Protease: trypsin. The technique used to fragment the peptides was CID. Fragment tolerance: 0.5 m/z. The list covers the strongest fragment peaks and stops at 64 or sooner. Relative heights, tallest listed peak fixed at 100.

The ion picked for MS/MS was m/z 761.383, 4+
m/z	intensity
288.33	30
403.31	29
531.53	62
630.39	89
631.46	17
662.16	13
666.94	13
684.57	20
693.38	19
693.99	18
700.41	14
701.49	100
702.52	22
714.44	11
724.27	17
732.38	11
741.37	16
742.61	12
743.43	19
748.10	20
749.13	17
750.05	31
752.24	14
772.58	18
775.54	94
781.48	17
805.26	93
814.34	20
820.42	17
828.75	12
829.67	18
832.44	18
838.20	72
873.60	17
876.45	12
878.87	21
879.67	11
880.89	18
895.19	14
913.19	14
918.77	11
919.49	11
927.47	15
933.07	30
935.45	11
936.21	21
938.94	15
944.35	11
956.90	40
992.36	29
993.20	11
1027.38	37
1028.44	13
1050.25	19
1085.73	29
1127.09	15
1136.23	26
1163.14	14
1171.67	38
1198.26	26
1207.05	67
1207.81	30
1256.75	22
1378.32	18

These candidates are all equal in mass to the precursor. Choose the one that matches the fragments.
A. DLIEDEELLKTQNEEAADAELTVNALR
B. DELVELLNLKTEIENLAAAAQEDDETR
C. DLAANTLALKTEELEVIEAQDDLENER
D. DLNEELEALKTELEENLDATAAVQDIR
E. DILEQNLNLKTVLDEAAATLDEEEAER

D, which is DLNEELEALKTELEENLDATAAVQDIR. The matched b and y ions number 6 for A, 3 for B, 4 for C, 25 for D and 6 for E.

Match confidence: secure, 99%
Peak annotations: 701.49 is y6, 630.39 is y5, 1207.05 is b22²⁺, 531.53 is y4, 1171.67 is b21²⁺, 750.05 is b13²⁺, 288.33 is y2, 403.31 is y3, 1085.73 is b19²⁺, 1136.23 is b20²⁺, 1198.26 is b22-H2O²⁺, 1256.75 is b11 or b23²⁺, 702.52 is y6 isotope, 878.87 is b15²⁺, 936.21 is b16²⁺, 693.38 is b12²⁺, 1050.25 is b18²⁺, 1378.32 is b25²⁺, 772.58 is y7, 829.67 is y15²⁺, 631.46 is y5 isotope, 873.60 is y8, 1127.09 is b20-H2O²⁺, 714.44 is b6